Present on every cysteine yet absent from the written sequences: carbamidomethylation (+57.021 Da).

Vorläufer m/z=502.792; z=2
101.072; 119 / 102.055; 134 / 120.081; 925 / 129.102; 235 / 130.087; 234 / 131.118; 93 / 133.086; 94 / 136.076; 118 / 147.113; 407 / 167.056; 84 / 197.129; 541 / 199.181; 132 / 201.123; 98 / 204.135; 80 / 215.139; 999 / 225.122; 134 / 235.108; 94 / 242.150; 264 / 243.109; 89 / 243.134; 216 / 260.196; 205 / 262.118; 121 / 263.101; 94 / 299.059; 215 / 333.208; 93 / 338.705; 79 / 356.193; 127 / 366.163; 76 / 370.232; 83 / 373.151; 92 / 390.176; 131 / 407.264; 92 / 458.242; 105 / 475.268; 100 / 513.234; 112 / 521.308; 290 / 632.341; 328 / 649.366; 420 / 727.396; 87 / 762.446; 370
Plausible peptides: {"ELLQNFIK": 0.99}
Matched intensity: 70% | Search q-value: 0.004 | Residues the ladder does not order: E1-L2
Peaks accounted for: 215.139 is a2, 120.081 is imm F, 649.366 is y5, 147.113 is y1, 762.446 is y6, 632.341 is y5-NH3, 521.308 is y4, 242.150 is internal LQ, 129.102 is y1-H2O, 130.087 is y1-NH3, 243.134 is b2, 260.196 is y2, 102.055 is a1, 225.122 is b2-H2O, 390.176 is internal QNF, 356.193 is internal LQN, 262.118 is internal NF, 101.072 is imm Q, 407.264 is y3, 243.109 is internal QN

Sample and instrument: Protease: trypsin. Note that the data were acquired on Q Exactive HF with HCD fragmentation.